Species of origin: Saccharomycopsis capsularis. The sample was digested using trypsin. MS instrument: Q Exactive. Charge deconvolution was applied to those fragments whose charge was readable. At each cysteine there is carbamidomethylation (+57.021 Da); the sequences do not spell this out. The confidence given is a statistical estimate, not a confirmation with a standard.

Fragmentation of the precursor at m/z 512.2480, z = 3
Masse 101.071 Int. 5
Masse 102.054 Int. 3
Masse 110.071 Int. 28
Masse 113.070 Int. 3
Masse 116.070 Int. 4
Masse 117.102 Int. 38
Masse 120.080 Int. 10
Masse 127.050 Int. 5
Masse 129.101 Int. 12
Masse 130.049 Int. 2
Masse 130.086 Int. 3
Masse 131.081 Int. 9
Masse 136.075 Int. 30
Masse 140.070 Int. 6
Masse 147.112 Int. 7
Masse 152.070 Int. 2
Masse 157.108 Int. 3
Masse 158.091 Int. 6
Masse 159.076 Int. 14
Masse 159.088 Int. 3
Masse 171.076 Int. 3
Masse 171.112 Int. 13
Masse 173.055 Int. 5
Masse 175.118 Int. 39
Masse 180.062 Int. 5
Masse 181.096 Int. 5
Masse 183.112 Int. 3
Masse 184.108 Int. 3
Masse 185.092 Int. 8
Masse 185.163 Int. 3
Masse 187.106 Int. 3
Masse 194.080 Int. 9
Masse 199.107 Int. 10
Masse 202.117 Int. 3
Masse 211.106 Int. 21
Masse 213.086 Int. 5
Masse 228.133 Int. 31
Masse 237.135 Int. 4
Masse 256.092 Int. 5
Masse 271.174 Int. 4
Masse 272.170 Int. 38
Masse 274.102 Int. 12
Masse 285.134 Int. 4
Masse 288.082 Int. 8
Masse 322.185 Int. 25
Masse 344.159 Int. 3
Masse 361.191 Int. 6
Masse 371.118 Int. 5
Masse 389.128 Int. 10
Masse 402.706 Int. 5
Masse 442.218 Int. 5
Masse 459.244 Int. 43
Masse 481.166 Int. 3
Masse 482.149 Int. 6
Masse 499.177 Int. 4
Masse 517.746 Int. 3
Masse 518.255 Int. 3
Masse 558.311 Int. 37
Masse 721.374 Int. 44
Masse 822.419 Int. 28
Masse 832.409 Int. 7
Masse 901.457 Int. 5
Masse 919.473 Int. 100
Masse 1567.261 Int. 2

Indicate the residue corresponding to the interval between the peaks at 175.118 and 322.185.
Here the gap is 147.067, a match for phenylalanine (F) with its residue mass of 147.068.

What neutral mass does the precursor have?
1533.722 Da; that is (m/z − 1.00728) times 3.

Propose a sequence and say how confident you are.
VQTGDDPTYVHFR
Estimated probability: 99%

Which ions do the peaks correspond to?
- 919.47: y7
- 721.37: y5
- 459.24: y3
- 175.12: y1
- 558.31: y4
- 228.13: b2
- 136.08: imm. Y
- 110.07: imm. H
- 822.42: y6
- 322.19: y2
- 211.11: b2-NH3
- 159.08: int. TG
- 171.11: int. PT-CO
- 274.10: int. TGD
- 389.13: int. TGDD
- 199.11: int. PT
- 120.08: imm. F
- 131.08: int. TG-CO
- 185.09: int. DP-CO
- 288.08: int. GDD
- 158.09: y1-NH3
- 361.19: y5(2+)
- 173.06: int. GD
- 213.09: int. DP
- 442.22: y3-NH3
- 181.10: int. PT-H2O
- 256.09: int. TGD-H2O
- 901.46: y7-H2O
- 101.07: imm. Q
- 402.71: y6-H2O(2+)
- 237.14: int. VH
- 285.13: int. HF
- 157.11: y1-H2O

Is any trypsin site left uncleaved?
Zero.

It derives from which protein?
Pbp2 protein (DASC09_034850, A0AAV5QMH5, Saccharomycopsis crataegensis), residues 82 to 94.

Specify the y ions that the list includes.
y1, y2, y3, y4, y5, y6 and y7.